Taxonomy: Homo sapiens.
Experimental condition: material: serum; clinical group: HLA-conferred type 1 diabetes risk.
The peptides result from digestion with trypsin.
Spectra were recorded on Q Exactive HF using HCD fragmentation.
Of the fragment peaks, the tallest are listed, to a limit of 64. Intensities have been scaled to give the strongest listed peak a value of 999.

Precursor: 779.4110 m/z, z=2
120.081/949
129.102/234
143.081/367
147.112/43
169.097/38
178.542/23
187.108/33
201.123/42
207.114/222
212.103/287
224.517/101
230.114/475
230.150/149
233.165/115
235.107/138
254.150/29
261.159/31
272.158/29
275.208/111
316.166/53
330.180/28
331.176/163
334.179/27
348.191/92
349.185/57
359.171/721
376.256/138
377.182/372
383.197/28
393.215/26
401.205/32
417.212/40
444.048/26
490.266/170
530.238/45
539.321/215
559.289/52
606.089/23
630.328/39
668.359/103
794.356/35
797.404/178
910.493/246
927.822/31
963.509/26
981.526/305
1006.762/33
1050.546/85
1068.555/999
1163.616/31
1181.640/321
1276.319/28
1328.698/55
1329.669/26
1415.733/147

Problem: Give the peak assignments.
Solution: 147.112 (y1 +K), 275.208 (y2 +K), 376.256 (y3 +T), 539.321 (y4 +Y), 668.359 (y5 +E), 797.404 (y6 +E), 910.493 (y7 +L), 981.526 (y8 +A), 1068.555 (y9 +S), 1181.640 (y10 +L), 1328.698 (y11 +F), 1415.733 (y12 +S), 143.081 (b1 +[Carbamyl]-V), 230.114 (b2 +S), 377.182 (b3 +F), 490.266 (b4 +L), 129.102 (y1-H2O), 963.509 (y8-H2O), 1050.546 (y9-H2O), 212.103 (b2-H2O), 359.171 (b3-H2O), 559.289 (b5-H2O), 630.328 (b6-H2O), 349.185 (a3), 201.123 (LS internal), 207.114 (SF-CO internal), 230.150 (TK internal), 233.165 (FL-CO internal), 235.107 (SF internal), 254.150 (LSA-H2O internal), 261.159 (FL internal), 272.158 (LSA internal), 330.180 (SFL-H2O internal), 348.191 (SFL internal), 393.215 (YTK internal), 401.205 (SALE internal), 120.081 (imm. F)

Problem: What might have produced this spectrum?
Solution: [Carbamyl]-VSFLSALEEYTKK (highly likely)

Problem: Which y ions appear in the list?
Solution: y1, y2, y3, y4, y5, y6, y7, y8, y9, y10, y11 and y12.

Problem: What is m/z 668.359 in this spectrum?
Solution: For m/z 668.359, the assignment is y5: the last 5 residues (EYTKK), charge 1+.

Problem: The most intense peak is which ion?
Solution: Assignment for m/z 1068.555: y9, i.e. the last 9 residues (SALEEYTKK), charge 1+.

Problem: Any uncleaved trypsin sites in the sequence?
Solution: After K12; 1 in total.